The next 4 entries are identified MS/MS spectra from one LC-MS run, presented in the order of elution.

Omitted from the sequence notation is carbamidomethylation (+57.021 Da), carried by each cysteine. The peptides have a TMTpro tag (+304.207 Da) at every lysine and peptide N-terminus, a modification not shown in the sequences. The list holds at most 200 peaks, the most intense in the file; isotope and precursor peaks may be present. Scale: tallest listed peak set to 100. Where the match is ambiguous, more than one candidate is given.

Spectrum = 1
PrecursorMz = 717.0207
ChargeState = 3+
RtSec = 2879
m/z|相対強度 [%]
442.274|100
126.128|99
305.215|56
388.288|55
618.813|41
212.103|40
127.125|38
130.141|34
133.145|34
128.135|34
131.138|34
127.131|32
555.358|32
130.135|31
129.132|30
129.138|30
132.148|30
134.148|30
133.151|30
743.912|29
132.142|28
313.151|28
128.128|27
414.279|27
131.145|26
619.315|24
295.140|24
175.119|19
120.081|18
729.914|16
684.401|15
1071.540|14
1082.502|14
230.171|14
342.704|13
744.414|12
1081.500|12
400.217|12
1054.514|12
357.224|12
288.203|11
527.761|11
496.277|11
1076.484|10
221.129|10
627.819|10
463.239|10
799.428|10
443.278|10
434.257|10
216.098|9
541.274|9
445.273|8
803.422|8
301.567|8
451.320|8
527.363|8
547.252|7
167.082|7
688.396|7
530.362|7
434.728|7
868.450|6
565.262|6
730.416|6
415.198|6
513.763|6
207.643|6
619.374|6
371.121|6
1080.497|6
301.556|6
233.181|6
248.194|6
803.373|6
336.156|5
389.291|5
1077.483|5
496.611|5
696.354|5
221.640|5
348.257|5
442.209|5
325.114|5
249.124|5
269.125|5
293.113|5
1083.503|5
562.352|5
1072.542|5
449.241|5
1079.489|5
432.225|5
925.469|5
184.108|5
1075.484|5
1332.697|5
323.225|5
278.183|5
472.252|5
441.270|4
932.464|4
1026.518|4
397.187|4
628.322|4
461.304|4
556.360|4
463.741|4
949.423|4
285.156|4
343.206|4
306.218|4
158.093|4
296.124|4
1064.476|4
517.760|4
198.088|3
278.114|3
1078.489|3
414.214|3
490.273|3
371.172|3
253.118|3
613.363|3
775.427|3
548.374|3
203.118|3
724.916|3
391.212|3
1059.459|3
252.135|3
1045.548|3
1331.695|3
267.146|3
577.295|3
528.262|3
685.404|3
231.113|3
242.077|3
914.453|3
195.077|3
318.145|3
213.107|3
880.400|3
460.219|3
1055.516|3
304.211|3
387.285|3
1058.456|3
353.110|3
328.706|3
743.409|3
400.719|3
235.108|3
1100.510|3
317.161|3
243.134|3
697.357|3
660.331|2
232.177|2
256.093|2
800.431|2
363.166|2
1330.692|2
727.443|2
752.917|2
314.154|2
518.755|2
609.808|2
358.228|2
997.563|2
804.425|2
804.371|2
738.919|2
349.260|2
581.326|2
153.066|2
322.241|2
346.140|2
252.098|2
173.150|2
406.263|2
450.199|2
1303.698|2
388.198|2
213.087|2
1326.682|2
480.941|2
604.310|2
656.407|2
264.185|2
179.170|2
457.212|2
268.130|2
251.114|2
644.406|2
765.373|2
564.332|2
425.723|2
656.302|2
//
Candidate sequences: {"HIEDS[+79.9663]GEKPNTFS": "firm"}
Share of listed intensity explained: 58%
Backbone bonds with an ion: 7 of 12
Identified fragments: 253.118 is y2 | 565.262 is y5 | 997.563 is y6 | 442.274 is b1 | 221.640 is b1^2 | 555.358 is b2 | 278.183 is b2^2 | 684.401 is b3 | 342.704 is b3^2 | 799.428 is b4 | 400.217 is b4^2 | 235.108 is y2-18 | 336.156 is y3-18 | 450.199 is y4-18 | 547.252 is y5-18 | 391.212 is b4-18^2 | 868.450 is b5-98 | 434.728 is b5-98^2 | 925.469 is b6-98 | 463.239 is b6-98^2 | 1054.514 is b7-98 | 527.761 is b7-98^2 | 743.912 is b8-98^2 | 414.279 is a1 | 527.363 is a2 | 656.407 is a3 | 295.140 is PNT-18 internal | 313.151 is PNT internal | 363.166 is NTF internal | 460.219 is PNTF internal | 619.374 is GEK internal | 644.406 is KPN internal | 120.081 is imm(F) | 305.215 is tag ion | 126.128 is reporter ion | 127.125 is reporter ion | 127.131 is reporter ion | 128.128 is reporter ion | 128.135 is reporter ion | 129.132 is reporter ion | 129.138 is reporter ion | 130.135 is reporter ion | 130.141 is reporter ion | 131.138 is reporter ion | 131.145 is reporter ion | 132.142 is reporter ion | 132.148 is reporter ion | 133.145 is reporter ion | 133.151 is reporter ion | 134.148 is reporter ion | 306.218 is tag ion 13C | 314.154 is PNT internal 13C | 343.206 is b3^2 13C | 400.719 is b4^2 13C | 443.278 is b1 13C | 463.741 is b6-98^2 13C | 528.262 is b7-98^2 13C | 556.360 is b2 13C | 685.404 is b3 13C | 744.414 is b8-98^2 13C | 800.431 is b4 13C | 1055.516 is b7-98 13C

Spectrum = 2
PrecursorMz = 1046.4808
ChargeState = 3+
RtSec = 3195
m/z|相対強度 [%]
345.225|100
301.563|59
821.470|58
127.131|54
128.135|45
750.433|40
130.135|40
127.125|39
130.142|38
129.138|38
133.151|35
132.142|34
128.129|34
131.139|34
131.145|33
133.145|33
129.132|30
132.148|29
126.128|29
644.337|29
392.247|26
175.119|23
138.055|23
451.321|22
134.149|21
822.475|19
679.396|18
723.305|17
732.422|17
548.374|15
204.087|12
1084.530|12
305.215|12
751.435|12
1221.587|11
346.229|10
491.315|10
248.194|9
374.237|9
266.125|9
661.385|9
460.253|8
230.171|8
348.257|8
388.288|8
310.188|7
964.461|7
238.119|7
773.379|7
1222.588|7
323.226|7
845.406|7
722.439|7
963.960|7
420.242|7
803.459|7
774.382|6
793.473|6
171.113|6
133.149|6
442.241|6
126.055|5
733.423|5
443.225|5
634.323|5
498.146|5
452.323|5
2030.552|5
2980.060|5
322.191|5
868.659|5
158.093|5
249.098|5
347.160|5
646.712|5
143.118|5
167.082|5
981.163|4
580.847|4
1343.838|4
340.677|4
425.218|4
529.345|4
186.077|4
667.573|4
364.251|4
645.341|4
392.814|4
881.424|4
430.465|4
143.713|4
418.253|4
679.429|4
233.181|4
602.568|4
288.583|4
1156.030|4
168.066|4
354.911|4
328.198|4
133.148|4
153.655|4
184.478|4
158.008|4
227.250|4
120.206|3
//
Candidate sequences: {"SVTSAAPPS[+79.9663]PATTHQHSLEEPS[+79.9663]N[+0.9840]GIR via the M+1 peak": "good"}
Share of listed intensity explained: 70%
Backbone bonds with an ion: 9 of 25
Identified fragments: 175.119 is y1 | 345.225 is y3 | 460.253 is y4 | 392.247 is b1 | 491.315 is b2 | 679.396 is b4 | 750.433 is b5 | 821.470 is b6 | 845.406 is b14^2 | 158.093 is y1-17 | 328.198 is y3-17 | 442.241 is y4-18 | 443.225 is y4-17 | 1084.530 is y10-98 | 1221.587 is y11-98 | 661.385 is b4-18 | 732.422 is b5-18 | 803.459 is b6-18 | 364.251 is a1 | 722.439 is a5 | 793.473 is a6 | 143.118 is GI-28 internal | 171.113 is GI internal | 266.125 is HQ internal | 305.215 is tag ion | 126.128 is reporter ion | 127.125 is reporter ion | 127.131 is reporter ion | 128.129 is reporter ion | 128.135 is reporter ion | 129.132 is reporter ion | 129.138 is reporter ion | 130.135 is reporter ion | 130.142 is reporter ion | 131.139 is reporter ion | 131.145 is reporter ion | 132.142 is reporter ion | 132.148 is reporter ion | 133.145 is reporter ion | 133.148 is reporter ion | 133.149 is reporter ion | 133.151 is reporter ion | 134.149 is reporter ion | 346.229 is y3 13C | 733.423 is b5-18 13C | 751.435 is b5 13C | 822.475 is b6 13C | 1222.588 is y11-98 13C

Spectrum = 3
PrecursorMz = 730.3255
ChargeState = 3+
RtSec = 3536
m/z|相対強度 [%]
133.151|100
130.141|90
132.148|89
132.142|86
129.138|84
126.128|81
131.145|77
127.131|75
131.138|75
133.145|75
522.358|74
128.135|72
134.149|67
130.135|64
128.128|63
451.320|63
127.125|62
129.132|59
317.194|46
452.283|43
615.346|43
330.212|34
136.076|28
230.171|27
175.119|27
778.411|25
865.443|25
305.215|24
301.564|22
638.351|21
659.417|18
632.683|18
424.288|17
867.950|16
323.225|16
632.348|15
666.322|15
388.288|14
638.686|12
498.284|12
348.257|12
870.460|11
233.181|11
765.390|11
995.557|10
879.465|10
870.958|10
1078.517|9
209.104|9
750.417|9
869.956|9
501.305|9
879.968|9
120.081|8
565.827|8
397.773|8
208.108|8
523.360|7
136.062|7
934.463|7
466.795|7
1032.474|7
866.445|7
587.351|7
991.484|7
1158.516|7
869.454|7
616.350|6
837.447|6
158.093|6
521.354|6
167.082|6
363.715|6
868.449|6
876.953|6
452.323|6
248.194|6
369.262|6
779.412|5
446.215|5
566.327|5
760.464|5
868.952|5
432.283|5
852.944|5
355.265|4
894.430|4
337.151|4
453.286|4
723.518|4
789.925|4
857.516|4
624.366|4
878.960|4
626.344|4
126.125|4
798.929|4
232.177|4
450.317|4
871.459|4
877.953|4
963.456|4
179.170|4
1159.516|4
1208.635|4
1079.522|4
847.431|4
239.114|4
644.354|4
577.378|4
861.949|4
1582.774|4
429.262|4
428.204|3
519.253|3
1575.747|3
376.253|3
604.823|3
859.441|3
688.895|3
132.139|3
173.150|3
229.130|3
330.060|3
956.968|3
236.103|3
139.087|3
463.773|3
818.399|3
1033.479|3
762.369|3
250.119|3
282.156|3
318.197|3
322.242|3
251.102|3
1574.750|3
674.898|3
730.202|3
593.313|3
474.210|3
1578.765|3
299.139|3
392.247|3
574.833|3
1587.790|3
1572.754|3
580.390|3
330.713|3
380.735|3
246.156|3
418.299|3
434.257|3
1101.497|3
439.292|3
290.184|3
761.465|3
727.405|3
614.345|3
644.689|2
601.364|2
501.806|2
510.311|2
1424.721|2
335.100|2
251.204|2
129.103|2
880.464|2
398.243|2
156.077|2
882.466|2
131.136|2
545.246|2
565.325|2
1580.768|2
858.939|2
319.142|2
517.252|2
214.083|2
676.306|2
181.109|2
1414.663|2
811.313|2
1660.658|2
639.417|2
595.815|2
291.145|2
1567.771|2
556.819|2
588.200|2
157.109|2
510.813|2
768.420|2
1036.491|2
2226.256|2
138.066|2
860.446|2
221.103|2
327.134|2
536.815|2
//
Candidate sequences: {"KGS[+79.9663]S[+79.9663]S[+79.9663]EVFSDAAR": "good"}
Share of listed intensity explained: 55%
Backbone bonds with an ion: 9 of 12
Identified fragments: 175.119 is y1 | 246.156 is y2 | 317.194 is y3 | 519.253 is y5 | 666.322 is y6 | 765.390 is y7 | 894.430 is y8 | 369.262 is b1^2 | 397.773 is b2^2 | 157.109 is y1-18 | 158.093 is y1-17 | 229.130 is y2-17 | 963.456 is y9-98 | 432.283 is b3-98^2 | 120.081 is imm(F) | 305.215 is tag ion | 126.125 is reporter ion | 126.128 is reporter ion | 127.125 is reporter ion | 127.131 is reporter ion | 128.128 is reporter ion | 128.135 is reporter ion | 129.132 is reporter ion | 129.138 is reporter ion | 130.135 is reporter ion | 130.141 is reporter ion | 131.136 is reporter ion | 131.138 is reporter ion | 131.145 is reporter ion | 132.139 is reporter ion | 132.142 is reporter ion | 132.148 is reporter ion | 133.145 is reporter ion | 133.151 is reporter ion | 134.149 is reporter ion | 318.197 is y3 13C

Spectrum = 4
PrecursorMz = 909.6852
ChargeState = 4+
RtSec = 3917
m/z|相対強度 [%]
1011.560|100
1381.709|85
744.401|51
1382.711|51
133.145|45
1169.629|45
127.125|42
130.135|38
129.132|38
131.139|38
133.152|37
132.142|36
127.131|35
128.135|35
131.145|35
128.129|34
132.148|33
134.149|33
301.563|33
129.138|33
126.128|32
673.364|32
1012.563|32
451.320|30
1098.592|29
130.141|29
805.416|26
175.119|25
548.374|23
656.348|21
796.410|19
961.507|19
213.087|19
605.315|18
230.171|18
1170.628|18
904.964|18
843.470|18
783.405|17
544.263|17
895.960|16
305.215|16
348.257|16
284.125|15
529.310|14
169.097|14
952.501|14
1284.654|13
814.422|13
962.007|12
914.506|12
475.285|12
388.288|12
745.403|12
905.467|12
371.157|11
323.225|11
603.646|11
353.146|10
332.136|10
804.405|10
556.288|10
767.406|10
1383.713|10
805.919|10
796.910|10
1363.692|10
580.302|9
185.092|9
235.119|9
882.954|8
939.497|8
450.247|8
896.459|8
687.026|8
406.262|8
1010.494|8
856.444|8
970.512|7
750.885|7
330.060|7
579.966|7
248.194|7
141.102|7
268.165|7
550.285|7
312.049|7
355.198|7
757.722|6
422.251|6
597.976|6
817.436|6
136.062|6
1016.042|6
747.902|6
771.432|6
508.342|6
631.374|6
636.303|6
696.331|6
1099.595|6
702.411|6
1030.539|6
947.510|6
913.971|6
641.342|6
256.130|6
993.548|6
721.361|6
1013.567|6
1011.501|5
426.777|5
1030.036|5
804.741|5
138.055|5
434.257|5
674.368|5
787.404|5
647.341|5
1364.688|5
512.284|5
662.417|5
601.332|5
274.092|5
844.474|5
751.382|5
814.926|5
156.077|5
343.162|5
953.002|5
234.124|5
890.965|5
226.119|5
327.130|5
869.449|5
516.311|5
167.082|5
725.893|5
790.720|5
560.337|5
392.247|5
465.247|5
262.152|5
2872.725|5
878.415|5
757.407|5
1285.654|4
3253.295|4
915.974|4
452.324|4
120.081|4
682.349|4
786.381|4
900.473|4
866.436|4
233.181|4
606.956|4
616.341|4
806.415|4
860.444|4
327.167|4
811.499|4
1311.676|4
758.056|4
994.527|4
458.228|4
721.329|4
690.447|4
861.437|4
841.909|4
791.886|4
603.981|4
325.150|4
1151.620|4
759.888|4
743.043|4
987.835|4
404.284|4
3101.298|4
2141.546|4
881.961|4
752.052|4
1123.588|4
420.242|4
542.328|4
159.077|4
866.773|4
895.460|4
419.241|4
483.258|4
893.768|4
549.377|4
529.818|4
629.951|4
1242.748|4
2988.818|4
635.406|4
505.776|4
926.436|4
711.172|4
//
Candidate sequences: {"TS[+79.9663]INS[+79.9663]LRSEHTN[+0.9840]GAALHPDASPAVAGSPAVSR": "good"}
Share of listed intensity explained: 56%
Backbone bonds with an ion: 16 of 31
Identified fragments: 175.119 is y1 | 262.152 is y2 | 529.310 is y5 | 616.341 is y6 | 673.364 is y7 | 744.401 is y8 | 843.470 is y9 | 914.506 is y10 | 1011.560 is y11 | 1098.592 is y12 | 1169.629 is y13 | 1284.654 is y14 | 1381.709 is y15 | 759.888 is y16^2 | 915.974 is y20^2 | 406.262 is b1 | 512.284 is y5-17 | 993.548 is y11-18 | 994.527 is y11-17 | 1151.620 is y13-18 | 1363.692 is y15-18 | 682.349 is y15-18^2 | 750.885 is y16-18^2 | 475.285 is b2-98 | 702.411 is b4-98 | 1010.494 is b16-98^2 | 256.130 is ASP internal | 268.165 is PAV internal | 284.125 is PDA internal | 327.167 is ASPA internal | 355.198 is SPAV internal | 371.157 is PDAS internal | 419.241 is ALHP internal | 483.258 is PAVAGS internal | 305.215 is tag ion | 126.128 is reporter ion | 127.125 is reporter ion | 127.131 is reporter ion | 128.129 is reporter ion | 128.135 is reporter ion | 129.132 is reporter ion | 129.138 is reporter ion | 130.135 is reporter ion | 130.141 is reporter ion | 131.139 is reporter ion | 131.145 is reporter ion | 132.142 is reporter ion | 132.148 is reporter ion | 133.145 is reporter ion | 133.152 is reporter ion | 134.149 is reporter ion | 674.368 is y7 13C | 745.403 is y8 13C | 751.382 is y16-18^2 13C | 844.474 is y9 13C | 1012.563 is y11 13C | 1013.567 is y11 13C2 | 1099.595 is y12 13C | 1170.628 is y13 13C | 1285.654 is y14 13C | 1364.688 is y15-18 13C | 1382.711 is y15 13C | 1383.713 is y15 13C2

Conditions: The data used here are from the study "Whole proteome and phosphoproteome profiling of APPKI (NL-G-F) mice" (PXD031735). The sample was sourced from Mus musculus. The sample was digested using trypsin. The instrument in this experiment was Q Exactive HF; ions were fragmented by HCD.